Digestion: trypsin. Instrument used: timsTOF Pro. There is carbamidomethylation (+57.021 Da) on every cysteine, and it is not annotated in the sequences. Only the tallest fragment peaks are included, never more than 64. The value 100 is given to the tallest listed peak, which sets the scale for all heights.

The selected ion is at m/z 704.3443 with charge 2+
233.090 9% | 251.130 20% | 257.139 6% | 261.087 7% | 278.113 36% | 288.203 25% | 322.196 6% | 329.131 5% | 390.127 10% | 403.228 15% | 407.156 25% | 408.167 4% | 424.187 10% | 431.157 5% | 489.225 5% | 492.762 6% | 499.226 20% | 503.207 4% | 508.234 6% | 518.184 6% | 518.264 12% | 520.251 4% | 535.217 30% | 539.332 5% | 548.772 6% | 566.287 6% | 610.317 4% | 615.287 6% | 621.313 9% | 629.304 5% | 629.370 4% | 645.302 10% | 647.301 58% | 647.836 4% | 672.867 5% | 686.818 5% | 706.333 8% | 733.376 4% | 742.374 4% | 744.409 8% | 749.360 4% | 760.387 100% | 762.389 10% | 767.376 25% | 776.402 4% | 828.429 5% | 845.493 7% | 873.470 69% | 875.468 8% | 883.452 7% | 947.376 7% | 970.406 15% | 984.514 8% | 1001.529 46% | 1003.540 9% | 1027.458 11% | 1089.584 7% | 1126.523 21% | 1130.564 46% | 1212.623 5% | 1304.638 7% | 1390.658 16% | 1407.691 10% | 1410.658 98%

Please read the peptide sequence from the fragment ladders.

The precursor ion at m/z 704.3443 carries charge 2+, so its neutral mass is 1406.674 Da.

y ladder (C-terminus first), start = water + proton (19.018):
y2 288.203: +269.185 = a gap, perhaps L/I + R
y3 403.228: +115.025 = D
y4 518.264: +115.036 = D
y5 647.301: +129.037 = E
y6 760.387: +113.086 = L/I
y7 873.470: +113.083 = L/I
y8 1001.529: +128.059 = Q
y9 1130.564: +129.035 = E
Whole peptide (MH+) minus the last y ion: 277.12 = a gap, perhaps N + Y

b series (read from the N-terminus; start 1.007, a proton):
b2 278.113: +277.106 = a gap, perhaps N + Y
b3 407.156: +129.043 = E
b4 535.217: +128.061 = Q

That gives [gap 277.106]EQLLEDD[gap 269.185]; these steps do not settle the rest. I and L are not distinguished.

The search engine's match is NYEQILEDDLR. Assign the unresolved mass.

NY weighs 277.106, for the gap of 277.106.
LR weighs 269.185, for the gap of 269.185.
Peptide mass: 1406.668 Da (calculated).

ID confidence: near certain
Ion assignments: b2-17 (261.087) | b2 (278.113) | y2 (288.203) | b3-17 (390.127) | y3 (403.228) | b3 (407.156) | y8-17^2+ (492.762) | b4-17 (518.184) | y4 (518.264) | b4 (535.217) | y5 (647.301) | y6-18 (742.374) | y6 (760.387) | y7 (873.470) | y8-17 (984.514) | y8 (1001.529) | y9 (1130.564)